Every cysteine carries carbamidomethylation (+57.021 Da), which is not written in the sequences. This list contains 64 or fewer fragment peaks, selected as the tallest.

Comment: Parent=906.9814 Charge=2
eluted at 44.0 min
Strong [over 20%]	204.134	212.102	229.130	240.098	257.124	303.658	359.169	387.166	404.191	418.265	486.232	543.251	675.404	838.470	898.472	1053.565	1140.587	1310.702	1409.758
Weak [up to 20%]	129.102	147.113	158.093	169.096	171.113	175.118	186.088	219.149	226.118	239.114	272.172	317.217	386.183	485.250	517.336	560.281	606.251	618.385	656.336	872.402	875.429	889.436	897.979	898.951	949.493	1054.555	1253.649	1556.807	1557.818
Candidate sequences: none found
Measured neutral mass: 1811.948 Da

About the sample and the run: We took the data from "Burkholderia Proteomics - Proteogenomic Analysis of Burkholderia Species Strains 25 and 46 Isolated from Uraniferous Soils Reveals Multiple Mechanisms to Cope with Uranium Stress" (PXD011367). The sample comes from Burkholderia sp. H5.7(2011). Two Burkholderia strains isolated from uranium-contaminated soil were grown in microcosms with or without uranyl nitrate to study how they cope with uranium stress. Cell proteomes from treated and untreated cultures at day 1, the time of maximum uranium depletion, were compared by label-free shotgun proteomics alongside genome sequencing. Recorded for this sample: strain: SRS-46; genome: SAMN08567954; material: cells; treatment: uranyl nitrate; dose: 1000 µM uranium; time: 1 day; medium: 4 M medium with 0.04% yeast extract. Enzyme: trypsin. Which instrument? Q Exactive.